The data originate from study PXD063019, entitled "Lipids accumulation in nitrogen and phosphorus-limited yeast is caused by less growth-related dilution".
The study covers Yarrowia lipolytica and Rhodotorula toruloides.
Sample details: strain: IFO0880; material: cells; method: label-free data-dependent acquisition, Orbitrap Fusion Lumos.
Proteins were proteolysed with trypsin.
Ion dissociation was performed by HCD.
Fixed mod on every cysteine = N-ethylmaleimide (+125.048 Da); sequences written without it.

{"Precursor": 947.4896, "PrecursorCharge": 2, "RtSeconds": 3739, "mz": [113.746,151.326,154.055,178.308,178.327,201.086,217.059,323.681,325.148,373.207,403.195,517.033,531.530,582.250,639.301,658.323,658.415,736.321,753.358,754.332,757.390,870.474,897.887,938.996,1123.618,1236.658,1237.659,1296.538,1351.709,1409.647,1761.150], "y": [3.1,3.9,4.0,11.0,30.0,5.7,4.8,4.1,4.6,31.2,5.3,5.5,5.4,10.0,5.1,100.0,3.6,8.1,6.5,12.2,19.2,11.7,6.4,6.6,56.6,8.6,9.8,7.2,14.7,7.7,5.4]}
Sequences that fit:
- EALTQNNPGVIVPGMPEK [fairly confident]
Mods: none | Elemental formula: C82H136N22O27S | Calculated monoisotopic mass: 1892.9666 Da | Precursor mass error: -1.0 ppm | Intensity explained: 66% | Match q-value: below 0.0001 | Residues whose order the peaks leave open: E1-A2, L3-Q5, P8-V10, P13-M15, P16-K18
Peak labels: 658.323 (y6), 1123.618 (y11), 373.207 (y3), 757.390 (y7), 1351.709 (y13), 754.332 (b7-NH3), 870.474 (y8), 1237.659 (y12), 1236.658 (b12), 753.358 (b7-H2O), 201.086 (b2)